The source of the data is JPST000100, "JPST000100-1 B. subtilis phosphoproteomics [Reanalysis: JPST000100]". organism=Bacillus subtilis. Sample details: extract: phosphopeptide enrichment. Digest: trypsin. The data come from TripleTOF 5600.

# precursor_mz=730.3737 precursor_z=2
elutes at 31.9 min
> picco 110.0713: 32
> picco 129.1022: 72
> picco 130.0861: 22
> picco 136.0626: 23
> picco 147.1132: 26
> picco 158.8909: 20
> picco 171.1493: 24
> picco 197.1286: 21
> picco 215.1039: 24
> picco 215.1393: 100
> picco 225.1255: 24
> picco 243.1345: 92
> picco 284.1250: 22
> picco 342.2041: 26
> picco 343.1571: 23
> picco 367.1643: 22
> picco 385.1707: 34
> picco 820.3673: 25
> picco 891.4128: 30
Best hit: ELVVQAGNTGTQDK
Certainty: good
Theoretical neutral mass: 1458.7314 Da
Precursor error: +1.0 ppm
Explained intensity: 63%
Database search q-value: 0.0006
Source protein: Flagellin (hag, P02968)
Species: Bacillus subtilis
Peak assignments: y1-H2O (129.1022), y1-NH3 (130.0861), y1 (147.1132), a2 (215.1393), b2-H2O (225.1255), b2 (243.1345), b3 (342.2041), y8 (820.3673), y9 (891.4128)